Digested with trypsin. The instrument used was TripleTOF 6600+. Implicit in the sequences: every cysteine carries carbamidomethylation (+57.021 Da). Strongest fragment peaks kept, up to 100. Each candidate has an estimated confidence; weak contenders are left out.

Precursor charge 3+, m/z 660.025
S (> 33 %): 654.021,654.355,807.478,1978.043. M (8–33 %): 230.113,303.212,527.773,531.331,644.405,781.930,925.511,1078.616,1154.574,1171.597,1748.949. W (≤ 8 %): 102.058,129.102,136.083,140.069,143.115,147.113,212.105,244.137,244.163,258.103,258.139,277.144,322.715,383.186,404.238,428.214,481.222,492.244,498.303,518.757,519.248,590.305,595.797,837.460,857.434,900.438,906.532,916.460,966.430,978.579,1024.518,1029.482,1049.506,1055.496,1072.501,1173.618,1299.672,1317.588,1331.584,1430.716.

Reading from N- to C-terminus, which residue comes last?
Lysine, symbol K.

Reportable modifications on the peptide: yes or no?
The answer is no.

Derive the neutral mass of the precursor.
1977.053 Da, found by subtracting 1.00728 from the m/z and multiplying the difference by 3.

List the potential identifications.
QTGEAGKEVTAVYIVERK
Match probability: 0.99

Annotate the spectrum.
129.10  y1-H2O
147.11  y1
212.11  b2-H2O
230.11  b2
303.21  y2
322.72  y5++
404.24  y6++
492.24  b10-H2O++
498.30  int. IVER
531.33  y4
644.41  y5
654.02  prec-H2O+++
654.36  prec-NH3+++
807.48  y6
837.46  y15-H2O++
900.44  b9
906.53  y7
925.51  y17++
1055.50  b11-NH3
1078.62  y9
1154.57  b12-NH3
1171.60  b12
1430.72  b14-NH3
1748.95  y16

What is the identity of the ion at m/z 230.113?
The peak at m/z 230.113 is the ion b2, which here means the first 2 residues (QT), charge 1+.

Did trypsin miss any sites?
2: after K7 and R17.

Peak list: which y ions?
y1, y2, y4, y5, y6, y7, y9, y16 and y17.

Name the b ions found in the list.
b2, b9 and b12.